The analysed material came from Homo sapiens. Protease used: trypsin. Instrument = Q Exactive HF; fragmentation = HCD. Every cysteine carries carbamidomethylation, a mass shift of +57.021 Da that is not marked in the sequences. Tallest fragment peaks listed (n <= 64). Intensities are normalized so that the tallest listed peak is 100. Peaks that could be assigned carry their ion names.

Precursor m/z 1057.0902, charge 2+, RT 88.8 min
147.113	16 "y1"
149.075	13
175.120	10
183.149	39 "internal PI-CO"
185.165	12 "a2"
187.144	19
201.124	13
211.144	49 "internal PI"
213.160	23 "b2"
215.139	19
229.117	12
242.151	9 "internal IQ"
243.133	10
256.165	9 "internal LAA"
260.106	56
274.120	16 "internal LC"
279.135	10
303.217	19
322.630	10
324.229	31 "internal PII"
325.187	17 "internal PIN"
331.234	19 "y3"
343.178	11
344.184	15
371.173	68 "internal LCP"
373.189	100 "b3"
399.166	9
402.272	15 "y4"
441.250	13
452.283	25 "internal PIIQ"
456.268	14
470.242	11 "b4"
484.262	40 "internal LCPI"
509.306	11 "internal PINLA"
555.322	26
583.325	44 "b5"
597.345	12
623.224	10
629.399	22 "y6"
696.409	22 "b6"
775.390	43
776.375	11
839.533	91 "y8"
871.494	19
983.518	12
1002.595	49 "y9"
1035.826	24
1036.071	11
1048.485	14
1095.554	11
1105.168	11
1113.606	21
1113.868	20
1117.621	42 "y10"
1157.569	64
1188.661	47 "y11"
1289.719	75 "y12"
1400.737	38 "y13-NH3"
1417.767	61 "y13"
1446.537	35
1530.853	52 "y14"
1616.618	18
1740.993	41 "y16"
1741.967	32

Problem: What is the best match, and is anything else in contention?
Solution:
#1 VLCPIIQTADYPINLAAIK - 0.99

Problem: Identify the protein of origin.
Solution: CLIP-associating protein 1 (CLASP1, Q7Z460), residues 1426 to 1444 (not unique: other genes encoding it, 1).

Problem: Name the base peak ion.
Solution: At m/z 373.189: b3, corresponding to the first 3 residues (VLC), charge 1+.